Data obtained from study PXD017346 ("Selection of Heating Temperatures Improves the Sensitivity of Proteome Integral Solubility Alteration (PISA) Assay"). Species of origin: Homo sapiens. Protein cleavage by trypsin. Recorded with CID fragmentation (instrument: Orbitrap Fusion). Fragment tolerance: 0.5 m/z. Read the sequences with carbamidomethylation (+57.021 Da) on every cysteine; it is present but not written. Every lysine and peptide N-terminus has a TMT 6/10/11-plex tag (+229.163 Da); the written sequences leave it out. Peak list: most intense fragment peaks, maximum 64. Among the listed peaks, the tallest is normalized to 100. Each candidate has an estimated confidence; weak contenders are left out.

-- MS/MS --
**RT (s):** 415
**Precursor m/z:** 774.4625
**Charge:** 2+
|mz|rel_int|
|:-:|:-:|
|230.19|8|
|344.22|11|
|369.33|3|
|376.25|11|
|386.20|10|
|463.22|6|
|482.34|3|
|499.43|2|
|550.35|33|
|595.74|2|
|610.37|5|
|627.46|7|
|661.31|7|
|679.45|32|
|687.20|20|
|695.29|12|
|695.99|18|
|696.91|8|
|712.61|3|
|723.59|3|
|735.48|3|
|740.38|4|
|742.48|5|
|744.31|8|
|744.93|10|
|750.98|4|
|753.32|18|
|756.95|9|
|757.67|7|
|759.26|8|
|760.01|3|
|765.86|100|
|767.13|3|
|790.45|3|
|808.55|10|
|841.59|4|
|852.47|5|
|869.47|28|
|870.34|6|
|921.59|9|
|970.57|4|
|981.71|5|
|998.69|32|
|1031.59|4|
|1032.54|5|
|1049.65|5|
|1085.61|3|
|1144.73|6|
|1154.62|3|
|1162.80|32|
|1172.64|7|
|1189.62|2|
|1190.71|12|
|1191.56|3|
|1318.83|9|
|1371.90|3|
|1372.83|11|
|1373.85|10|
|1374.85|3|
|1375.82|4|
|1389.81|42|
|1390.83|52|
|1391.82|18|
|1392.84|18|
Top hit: RLQIEESSK, probability 99%
Mods: only the fixed ones | Molecular formula: C61[13C]8H120N16[15N]2O21 | Matched intensity: 53% | Bond coverage: 8 of 8 | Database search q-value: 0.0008 | Precursor neutral mass: 1546.910 Da
What each peak is:
* 765.86 = precursor-H2O++
* 550.35 = y3
* 1162.80 = y8
* 998.69 = b6
* 679.45 = y4
* 869.47 = b5
* 376.25 = y1
* 386.20 = b1
* 808.55 = y5
* 921.59 = y6
* 1172.64 = b8
* 627.46 = b3
* 661.31 = y4-H2O
* 463.22 = y2
* 870.34 = b5 isotope
* 1049.65 = y7
* 852.47 = b5-NH3
* 981.71 = b6-NH3
* 610.37 = b3-NH3
* 1032.54 = y7-NH3
* 740.38 = b4
* 970.57 = a6
* 1031.59 = y7-H2O
* 841.59 = a5
* 723.59 = b4-NH3
* 712.61 = a4
* 790.45 = y5-H2O
* 1154.62 = b8-H2O
* 1085.61 = b7
* 482.34 = b2-NH3
* 499.43 = b2